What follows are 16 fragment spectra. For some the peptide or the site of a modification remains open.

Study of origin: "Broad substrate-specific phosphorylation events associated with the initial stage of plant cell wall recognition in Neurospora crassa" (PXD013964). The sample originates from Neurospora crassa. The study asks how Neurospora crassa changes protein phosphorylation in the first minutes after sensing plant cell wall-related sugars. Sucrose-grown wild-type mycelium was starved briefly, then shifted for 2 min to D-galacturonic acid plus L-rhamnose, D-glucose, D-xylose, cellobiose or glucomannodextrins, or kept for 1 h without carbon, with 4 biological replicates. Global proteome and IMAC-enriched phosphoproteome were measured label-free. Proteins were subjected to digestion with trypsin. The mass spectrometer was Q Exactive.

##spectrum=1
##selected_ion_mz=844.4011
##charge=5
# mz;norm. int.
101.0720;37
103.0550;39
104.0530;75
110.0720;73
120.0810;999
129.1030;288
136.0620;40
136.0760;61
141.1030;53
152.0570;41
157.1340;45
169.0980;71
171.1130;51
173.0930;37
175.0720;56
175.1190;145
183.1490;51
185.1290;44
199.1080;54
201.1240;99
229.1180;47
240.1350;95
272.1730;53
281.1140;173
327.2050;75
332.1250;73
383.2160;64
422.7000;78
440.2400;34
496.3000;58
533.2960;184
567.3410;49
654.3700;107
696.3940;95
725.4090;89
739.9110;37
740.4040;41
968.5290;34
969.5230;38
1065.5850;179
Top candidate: no confident match

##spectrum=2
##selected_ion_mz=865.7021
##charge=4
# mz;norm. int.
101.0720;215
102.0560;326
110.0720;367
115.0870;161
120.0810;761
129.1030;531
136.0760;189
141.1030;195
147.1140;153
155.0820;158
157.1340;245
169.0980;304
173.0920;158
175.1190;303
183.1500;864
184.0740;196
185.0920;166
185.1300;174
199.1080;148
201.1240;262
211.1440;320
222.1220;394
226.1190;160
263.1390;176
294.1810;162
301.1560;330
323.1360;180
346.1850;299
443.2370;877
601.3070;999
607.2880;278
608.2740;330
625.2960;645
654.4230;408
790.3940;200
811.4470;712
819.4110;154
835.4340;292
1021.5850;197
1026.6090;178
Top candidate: TPAGPSNPIPSSSPAFAT[Phospho]PVHPLKPFQPPVLTK as its M+2 isotope (doubtful, 30%); TPAGPSNPIPSSS[Phospho]PAFATPVHPLKPFQPPVLTK as its M+2 isotope (doubtful, 20%); TPAGPSNPIPSS[Phospho]SPAFATPVHPLKPFQPPVLTK as its M+2 isotope (doubtful, 5%)
Fragment annotation for the leading candidate: Q immonium = 101.0720 | H immonium = 110.0720 | F immonium = 120.0810 | y(1)-H2O = 129.1030 | y(1) = 147.1140 | b(2) = 199.1080 | internal PAG = 226.1190 | internal PPV = 294.1810 | b(7)-H2O = 607.2880 | b(7)-NH3 = 608.2740 | b(7) = 625.2960 | y(6) = 654.4230 | b(9) = 835.4340 | y(9) = 1026.6090

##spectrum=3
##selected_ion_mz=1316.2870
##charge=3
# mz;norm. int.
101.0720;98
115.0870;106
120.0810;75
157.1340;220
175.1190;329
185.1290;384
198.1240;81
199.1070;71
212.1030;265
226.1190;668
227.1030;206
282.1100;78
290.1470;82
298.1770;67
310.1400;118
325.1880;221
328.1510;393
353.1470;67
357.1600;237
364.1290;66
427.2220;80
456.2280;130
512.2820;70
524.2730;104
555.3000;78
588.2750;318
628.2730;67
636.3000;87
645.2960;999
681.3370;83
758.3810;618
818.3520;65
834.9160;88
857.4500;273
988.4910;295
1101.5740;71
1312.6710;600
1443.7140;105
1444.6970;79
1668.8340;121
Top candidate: AIIPET[Phospho]PVTEFEDTPVSPDASPQMPNIMVLGPSNDR as its M+2 isotope (tentative, 40%); AIIPETPVTEFEDTPVS[Phospho]PDASPQMPNIMVLGPSNDR as its M+2 isotope (doubtful, 20%); AIIPETPVTEFEDTPVSPDAS[Phospho]PQMPNIMVLGPSNDR as its M+2 isotope (doubtful, 15%); AIIPETPVTEFEDT[Phospho]PVSPDASPQMPNIMVLGPSNDR as its M+2 isotope (doubtful, 10%)
Species: Neurospora crassa
Fragment annotation for the leading candidate: Q immonium = 101.0720 | F immonium = 120.0810 | a(2) = 157.1340 | y(1) = 175.1190 | b(2) = 185.1290 | internal PQ-CO = 198.1240 | internal TP = 199.1070 | internal PN = 212.1030 | internal PQ = 226.1190 | internal PE = 227.1030 | y(2) = 290.1470 | internal PVT = 298.1770 | internal PNI = 325.1880 | internal PQM = 357.1600 | internal PVTE = 427.2220 | internal MPNI = 456.2280 | internal PNIMV = 555.3000 | y(5) = 588.2750 | y(6)-NH3 = 628.2730 | y(6) = 645.2960 | internal PQMPNI = 681.3370 | y(7) = 758.3810 | y(15)++ = 834.9160 | y(8) = 857.4500 | y(9) = 988.4910 | y(10) = 1101.5740 | y(12) = 1312.6710 | y(13) = 1443.7140 | y(15) = 1668.8340

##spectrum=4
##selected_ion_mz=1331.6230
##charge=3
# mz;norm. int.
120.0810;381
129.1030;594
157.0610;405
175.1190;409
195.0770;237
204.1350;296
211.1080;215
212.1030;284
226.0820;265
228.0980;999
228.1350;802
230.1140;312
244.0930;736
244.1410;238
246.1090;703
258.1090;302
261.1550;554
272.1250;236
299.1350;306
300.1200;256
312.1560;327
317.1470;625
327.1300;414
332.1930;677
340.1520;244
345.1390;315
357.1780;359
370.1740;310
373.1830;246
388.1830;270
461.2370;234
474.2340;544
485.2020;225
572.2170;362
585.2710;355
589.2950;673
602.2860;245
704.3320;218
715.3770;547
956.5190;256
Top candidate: SSAAADSIANSNINTTHLDPVDAAIMNQDQIIQTES[Phospho]R as its M+1 isotope (leaning, 75%); SSAAADSIANSNINTTHLDPVDAAIMN[Deamidated]QDQIIQTES[Phospho]R (doubtful, 5%)
Fragment annotation for the leading candidate: b(2)-H2O = 157.0610 | y(1) = 175.1190 | internal QT-H2O = 212.1030 | b(3)-H2O = 228.0980 | internal NI = 228.1350 | internal QT = 230.1140 | internal QD = 244.0930 | y(2)-H3PO4 = 244.1410 | b(3) = 246.1090 | internal AAD = 258.1090 | b(4)-H2O = 299.1350 | internal DPV = 312.1560 | b(4) = 317.1470 | internal AADS = 345.1390 | internal DQI = 357.1780 | b(5)-H2O = 370.1740 | y(3)-H3PO4 = 373.1830 | b(5) = 388.1830 | y(4)-H3PO4 = 474.2340 | b(6)-H2O = 485.2020 | y(4) = 572.2170 | y(9)++ = 585.2710 | y(5)-H3PO4 = 602.2860 | y(6)-H3PO4 = 715.3770 | y(8)-H3PO4 = 956.5190

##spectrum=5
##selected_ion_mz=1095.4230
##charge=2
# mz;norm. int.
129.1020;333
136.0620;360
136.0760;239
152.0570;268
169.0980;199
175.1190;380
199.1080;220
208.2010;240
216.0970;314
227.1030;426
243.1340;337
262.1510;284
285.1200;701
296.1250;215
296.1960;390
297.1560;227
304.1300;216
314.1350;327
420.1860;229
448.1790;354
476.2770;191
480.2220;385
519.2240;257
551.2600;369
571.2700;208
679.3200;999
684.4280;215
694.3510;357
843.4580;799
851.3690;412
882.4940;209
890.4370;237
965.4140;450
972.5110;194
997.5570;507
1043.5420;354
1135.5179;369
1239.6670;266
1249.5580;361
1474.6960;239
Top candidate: TNS[Phospho]YAGS[Phospho]VNGLNGDGAASMSR as its M+1 isotope (fairly confident, 95%)
Modified residues: phosphorylation on S3 and phosphorylation on S7
Share of listed intensity explained: 43%
Species: Neurospora crassa
Order not fixed by the main ion series: T1-N2, S3-V8, G10-L11, G13-D14, G15-A16, S18-M19
Fragment annotation: Y immonium = 136.0760 | y(1) = 175.1190 | b(2) = 216.0970 | y(2) = 262.1510 | b(3)-H3PO4 = 285.1200 | b(4)-H3PO4 = 448.1790 | y(4) = 480.2220 | b(5)-H3PO4 = 519.2240 | y(5) = 551.2600 | y(7) = 679.3200 | y(9) = 851.3690 | y(10) = 965.4140 | y(12) = 1135.5179 | y(13) = 1249.5580

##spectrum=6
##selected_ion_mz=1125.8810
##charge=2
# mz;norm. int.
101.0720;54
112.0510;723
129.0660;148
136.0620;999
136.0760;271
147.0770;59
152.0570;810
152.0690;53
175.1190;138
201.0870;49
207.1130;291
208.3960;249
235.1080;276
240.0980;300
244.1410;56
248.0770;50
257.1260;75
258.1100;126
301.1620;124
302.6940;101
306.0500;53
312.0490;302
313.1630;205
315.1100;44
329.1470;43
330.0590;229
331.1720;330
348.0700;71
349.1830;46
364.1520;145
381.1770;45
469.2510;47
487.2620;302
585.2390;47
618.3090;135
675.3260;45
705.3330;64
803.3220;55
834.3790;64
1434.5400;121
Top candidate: YAEQQGS[Phospho]DDEDESMGVSS[Phospho]R as its M+1 isotope (leaning, 80%); YAEQQGS[Phospho]DDEDESMGVS[Phospho]SR as its M+1 isotope (doubtful, 5%)
Species: Neurospora crassa
Fragment annotation for the leading candidate: Q immonium = 101.0720 | Y immonium = 136.0760 | y(1) = 175.1190 | a(2) = 207.1130 | b(2) = 235.1080 | y(2)-H3PO4 = 244.1410 | internal AEQ = 329.1470 | y(3)-H3PO4 = 331.1720 | b(3) = 364.1520 | y(5)-H3PO4 = 487.2620 | y(5) = 585.2390 | y(6)-H3PO4 = 618.3090 | y(7)-H3PO4 = 705.3330 | y(8)-H3PO4 = 834.3790

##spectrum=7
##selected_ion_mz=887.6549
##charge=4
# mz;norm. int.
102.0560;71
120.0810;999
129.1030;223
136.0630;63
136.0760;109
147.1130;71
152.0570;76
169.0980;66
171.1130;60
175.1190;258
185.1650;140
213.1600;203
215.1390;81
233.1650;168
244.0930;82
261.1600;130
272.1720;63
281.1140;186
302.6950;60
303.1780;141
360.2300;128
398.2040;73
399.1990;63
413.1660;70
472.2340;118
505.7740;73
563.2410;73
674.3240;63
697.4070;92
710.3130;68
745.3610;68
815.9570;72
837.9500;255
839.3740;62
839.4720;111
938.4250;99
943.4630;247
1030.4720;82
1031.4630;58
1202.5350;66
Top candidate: RTSFGTASLIGNNLEEGGITESDSS[Phospho]PTAQQDGAR as its M+1 isotope (doubtful, 15%); RTSFGTAS[Phospho]LIGNNLEEGGITESDSSPTAQQDGAR as its M+1 isotope (doubtful, 10%); RTS[Phospho]FGTASLIGNNLEEGGITESDSSPTAQQDGAR as its M+1 isotope (doubtful, 10%); RTSFGT[Phospho]ASLIGNNLEEGGITESDSSPTAQQDGAR as its M+1 isotope (doubtful, 5%)
Fragment annotation for the leading candidate: E immonium = 102.0560 | F immonium = 120.0810 | y(1) = 175.1190 | internal EGG = 244.0930 | y(3) = 303.1780 | internal PTAQ = 398.2040 | internal IGNN = 399.1990 | y(9)++ = 472.2340 | y(6) = 674.3240 | y(7) = 745.3610 | y(9) = 943.4630

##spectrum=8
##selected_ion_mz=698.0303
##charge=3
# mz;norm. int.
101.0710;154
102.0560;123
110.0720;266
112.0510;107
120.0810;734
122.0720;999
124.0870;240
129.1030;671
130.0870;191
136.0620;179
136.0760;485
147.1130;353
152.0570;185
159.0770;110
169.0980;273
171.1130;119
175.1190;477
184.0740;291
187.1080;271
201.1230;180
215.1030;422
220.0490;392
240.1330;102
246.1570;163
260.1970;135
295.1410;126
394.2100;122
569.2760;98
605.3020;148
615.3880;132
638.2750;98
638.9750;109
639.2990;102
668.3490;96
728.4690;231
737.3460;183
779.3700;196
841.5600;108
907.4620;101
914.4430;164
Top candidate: VDEPGS[Phospho]AVIGSSALLQQVLK as its M+1 isotope (doubtful, 30%); VDEPGSAVIGSS[Phospho]ALLQQVLK as its M+1 isotope (doubtful, 30%); VDEPGSAVIGS[Phospho]SALLQQVLK as its M+1 isotope (doubtful, 25%)
Species: Neurospora crassa
Fragment annotation for the leading candidate: Q immonium = 101.0710 | E immonium = 102.0560 | y(1)-H2O = 129.1030 | y(1)-NH3 = 130.0870 | y(1) = 147.1130 | a(2) = 187.1080 | b(2) = 215.1030 | y(2) = 260.1970 | y(5) = 615.3880 | b(7)-H3PO4 = 638.2750 | y(6) = 728.4690 | b(8)-H3PO4 = 737.3460 | y(7) = 841.5600 | b(10)-H3PO4 = 907.4620

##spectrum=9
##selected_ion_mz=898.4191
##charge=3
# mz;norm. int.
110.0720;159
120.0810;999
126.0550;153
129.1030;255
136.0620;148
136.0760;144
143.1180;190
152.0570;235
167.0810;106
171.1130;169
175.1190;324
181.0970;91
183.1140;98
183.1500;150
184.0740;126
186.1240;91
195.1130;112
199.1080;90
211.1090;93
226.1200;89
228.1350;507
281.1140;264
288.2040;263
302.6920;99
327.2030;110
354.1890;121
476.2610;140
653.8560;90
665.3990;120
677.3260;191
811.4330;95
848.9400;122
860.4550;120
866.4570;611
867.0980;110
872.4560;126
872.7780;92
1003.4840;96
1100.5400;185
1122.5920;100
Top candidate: INVEGAFIVEHGSAS[Phospho]PPQTPSGSSSR as its M+2 isotope (tentative, 50%); INVEGAFIVEHGS[Phospho]ASPPQTPSGSSSR as its M+2 isotope (doubtful, 10%)
Fragment annotation for the leading candidate: H immonium = 110.0720 | F immonium = 120.0810 | y(1) = 175.1190 | b(2)-NH3 = 211.1090 | b(2) = 228.1350 | b(3) = 327.2030 | y(7) = 677.3260 | y(10) = 1003.4840 | y(11) = 1100.5400

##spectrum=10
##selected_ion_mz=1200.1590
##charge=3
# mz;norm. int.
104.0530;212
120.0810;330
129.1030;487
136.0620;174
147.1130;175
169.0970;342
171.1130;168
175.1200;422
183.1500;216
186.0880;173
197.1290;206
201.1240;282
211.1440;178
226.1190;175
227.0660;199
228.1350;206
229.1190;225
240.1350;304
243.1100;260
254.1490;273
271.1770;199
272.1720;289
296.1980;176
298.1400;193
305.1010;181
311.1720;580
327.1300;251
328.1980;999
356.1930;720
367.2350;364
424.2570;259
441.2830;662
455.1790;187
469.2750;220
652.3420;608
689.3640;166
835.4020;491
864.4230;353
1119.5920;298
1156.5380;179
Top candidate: RKPTS[Phospho]ADSEDEDEDDDDGGLTIEYPDGPPPER as its M+1 isotope (doubtful, 20%); RKPTSADS[Phospho]EDEDEDDDDGGLTIEYPDGPPPER as its M+1 isotope (doubtful, 20%); RKPT[Phospho]SADSEDEDEDDDDGGLTIEYPDGPPPER as its M+1 isotope (doubtful, 15%)
Fragment annotation for the leading candidate: y(1) = 175.1200 | y(6) = 652.3420 | y(8) = 864.4230 | y(10) = 1156.5380

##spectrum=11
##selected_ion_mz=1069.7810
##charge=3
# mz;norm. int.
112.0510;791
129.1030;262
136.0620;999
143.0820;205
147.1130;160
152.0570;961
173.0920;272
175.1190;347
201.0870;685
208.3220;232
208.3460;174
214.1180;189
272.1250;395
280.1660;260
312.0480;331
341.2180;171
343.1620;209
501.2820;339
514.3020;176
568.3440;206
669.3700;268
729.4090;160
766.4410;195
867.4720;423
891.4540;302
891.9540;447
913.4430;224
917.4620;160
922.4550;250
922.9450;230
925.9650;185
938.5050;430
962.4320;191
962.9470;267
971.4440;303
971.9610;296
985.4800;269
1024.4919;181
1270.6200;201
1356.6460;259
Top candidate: AEAAAADTEVTNSS[Phospho]NTGS[Phospho]VPDEEAPKEEVK as its M+1 isotope (doubtful, 10%); AEAAAADTEVTNS[Phospho]SNTGS[Phospho]VPDEEAPKEEVK as its M+1 isotope (doubtful, 10%); AEAAAADTEVTNSSNT[Phospho]GS[Phospho]VPDEEAPKEEVK as its M+1 isotope (doubtful, 5%); AEAAAADT[Phospho]EVTNSSNTGS[Phospho]VPDEEAPKEEVK as its M+1 isotope (doubtful, 5%)
Fragment annotation for the leading candidate: y(1)-H2O = 129.1030 | y(1) = 147.1130 | a(2) = 173.0920 | b(2) = 201.0870 | b(3) = 272.1250 | b(4) = 343.1620 | y(6) = 729.4090 | y(11) = 1270.6200

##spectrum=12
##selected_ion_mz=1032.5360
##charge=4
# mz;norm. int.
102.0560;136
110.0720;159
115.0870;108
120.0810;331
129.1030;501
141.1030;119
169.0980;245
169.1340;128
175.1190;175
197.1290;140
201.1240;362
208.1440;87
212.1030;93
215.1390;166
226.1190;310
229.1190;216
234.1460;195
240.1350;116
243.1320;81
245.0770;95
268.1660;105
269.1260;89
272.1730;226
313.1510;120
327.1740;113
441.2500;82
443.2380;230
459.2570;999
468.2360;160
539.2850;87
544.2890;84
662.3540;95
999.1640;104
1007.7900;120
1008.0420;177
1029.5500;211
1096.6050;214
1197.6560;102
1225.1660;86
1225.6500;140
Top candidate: ARGNS[Phospho]TASTTLPIQQRPATATTNKPNGITPAVAEAVPQSK as its M+2 isotope (doubtful, 20%); ARGNSTAS[Phospho]TTLPIQQRPATATTNKPNGITPAVAEAVPQSK as its M+2 isotope (doubtful, 10%); ARGNSTASTT[Phospho]LPIQQRPATATTNKPNGITPAVAEAVPQSK as its M+2 isotope (doubtful, 5%); ARGNSTAST[Phospho]TLPIQQRPATATTNKPNGITPAVAEAVPQSK as its M+2 isotope (doubtful, 5%)
Fragment annotation for the leading candidate: E immonium = 102.0560 | y(1)-H2O = 129.1030 | y(2) = 234.1460 | internal PAV = 268.1660 | internal PNG = 269.1260 | internal PQS = 313.1510 | y(4)-H2O = 441.2500 | y(4) = 459.2570 | b(5)-H3PO4 = 468.2360 | internal PAVAEA = 539.2850 | y(11) = 1096.6050 | y(12) = 1197.6560 | b(24)-H3PO4++ = 1225.1660

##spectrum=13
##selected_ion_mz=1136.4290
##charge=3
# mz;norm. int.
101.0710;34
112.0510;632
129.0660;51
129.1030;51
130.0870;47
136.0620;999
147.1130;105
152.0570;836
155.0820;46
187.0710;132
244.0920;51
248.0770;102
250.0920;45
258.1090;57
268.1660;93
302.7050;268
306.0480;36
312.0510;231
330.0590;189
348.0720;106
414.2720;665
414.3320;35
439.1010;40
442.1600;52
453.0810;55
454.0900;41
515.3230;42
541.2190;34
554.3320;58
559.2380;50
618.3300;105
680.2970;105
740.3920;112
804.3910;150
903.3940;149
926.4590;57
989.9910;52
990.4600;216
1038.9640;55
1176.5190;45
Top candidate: GAESDVGNGEASGDGEEGGSS[Phospho]DGEGEGEGEGM[Oxidation]PGLK as its M+1 isotope (doubtful, 30%); GAESDVGNGEAS[Phospho]GDGEEGGSSDGEGEGEGEGM[Oxidation]PGLK as its M+1 isotope (doubtful, 25%); GAESDVGNGEASGDGEEGGS[Phospho]SDGEGEGEGEGM[Oxidation]PGLK as its M+1 isotope (doubtful, 25%)
Species: Neurospora crassa
Fragment annotation for the leading candidate: a(2) = 101.0710 | b(2) = 129.0660 | y(1)-H2O = 129.1030 | y(1)-NH3 = 130.0870 | y(1) = 147.1130 | internal EGG = 244.0920 | b(3) = 258.1090 | internal PGL = 268.1660 | y(4) = 414.2720 | b(5)-H2O = 442.1600 | y(6)-CH4SO = 554.3320 | b(6) = 559.2380 | y(6) = 618.3300 | y(8)-CH4SO = 740.3920 | y(8) = 804.3910 | y(10)-CH4SO = 926.4590 | y(10) = 990.4600 | y(12) = 1176.5190

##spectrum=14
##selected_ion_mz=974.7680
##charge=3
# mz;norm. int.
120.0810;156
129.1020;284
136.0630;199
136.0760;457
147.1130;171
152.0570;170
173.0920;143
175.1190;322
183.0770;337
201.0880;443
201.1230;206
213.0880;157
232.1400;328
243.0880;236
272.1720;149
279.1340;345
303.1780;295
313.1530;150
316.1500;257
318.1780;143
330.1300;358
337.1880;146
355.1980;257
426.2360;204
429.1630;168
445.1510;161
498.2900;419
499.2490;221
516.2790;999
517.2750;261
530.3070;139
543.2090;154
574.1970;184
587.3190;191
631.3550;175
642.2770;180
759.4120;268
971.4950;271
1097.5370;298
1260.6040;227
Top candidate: ISITAASDYPDTDNVYGS[Phospho]PDQTNLAGR as its M+1 isotope (fairly confident, 85%)
Modified residues: phosphorylation on S18
Share of listed intensity explained: 34%
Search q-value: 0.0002
Species: Neurospora crassa
Order not fixed by the main ion series: I1-S2, I3-S18, P19-D20, N23-L24
Fragment annotation: Y immonium = 136.0760 | y(1) = 175.1190 | b(2) = 201.1230 | y(2) = 232.1400 | y(3) = 303.1780 | internal PDTD = 429.1630 | y(5) = 530.3070 | internal PDTDN = 543.2090 | y(6) = 631.3550 | internal PDTDNV = 642.2770 | y(7) = 759.4120 | y(9) = 971.4950 | y(11)-H3PO4 = 1097.5370 | y(12)-H3PO4 = 1260.6040

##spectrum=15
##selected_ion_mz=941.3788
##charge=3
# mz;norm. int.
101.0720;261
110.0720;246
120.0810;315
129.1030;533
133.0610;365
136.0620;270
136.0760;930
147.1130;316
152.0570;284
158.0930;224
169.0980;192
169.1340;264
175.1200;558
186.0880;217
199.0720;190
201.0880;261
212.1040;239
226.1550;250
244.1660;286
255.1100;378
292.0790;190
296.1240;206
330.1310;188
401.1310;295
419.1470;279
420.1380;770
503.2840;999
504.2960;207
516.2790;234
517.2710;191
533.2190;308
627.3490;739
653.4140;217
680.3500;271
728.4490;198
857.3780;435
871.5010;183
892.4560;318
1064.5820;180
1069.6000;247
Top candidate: NASYDAAYSAGPVSGQS[Phospho]EEPMGEHMR as its M+1 isotope (doubtful, 30%); NASYDAAYSAGPVS[Phospho]GQSEEPMGEHMR as its M+1 isotope (doubtful, 15%)
Fragment annotation for the leading candidate: Q immonium = 101.0720 | H immonium = 110.0720 | Y immonium = 136.0760 | a(2) = 158.0930 | y(1) = 175.1200 | b(2) = 186.0880 | b(3)-H2O = 255.1100 | y(7) = 857.3780

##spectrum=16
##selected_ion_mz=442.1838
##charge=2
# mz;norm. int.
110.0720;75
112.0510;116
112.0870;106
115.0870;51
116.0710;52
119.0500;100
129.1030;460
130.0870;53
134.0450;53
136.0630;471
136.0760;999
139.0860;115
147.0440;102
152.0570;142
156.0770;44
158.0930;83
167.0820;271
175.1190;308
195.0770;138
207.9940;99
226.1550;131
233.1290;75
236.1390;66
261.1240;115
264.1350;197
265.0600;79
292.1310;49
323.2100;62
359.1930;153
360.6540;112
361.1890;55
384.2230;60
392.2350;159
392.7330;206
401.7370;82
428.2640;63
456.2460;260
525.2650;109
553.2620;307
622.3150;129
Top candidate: YPS[Phospho]PPKD (confident, 99%)
Modified residues: phosphorylation on S3
Share of listed intensity explained: 33%
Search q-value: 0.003
Species: Neurospora crassa
Order not fixed by the main ion series: P5-K6
Fragment annotation: y(1) = 134.0450 | Y immonium = 136.0760 | a(2) = 233.1290 | b(2) = 261.1240 | internal PPK = 323.2100 | y(3) = 359.1930 | y(6)++ = 360.6540 | y(4) = 456.2460 | y(5)-H3PO4 = 525.2650 | y(6)-H3PO4 = 622.3150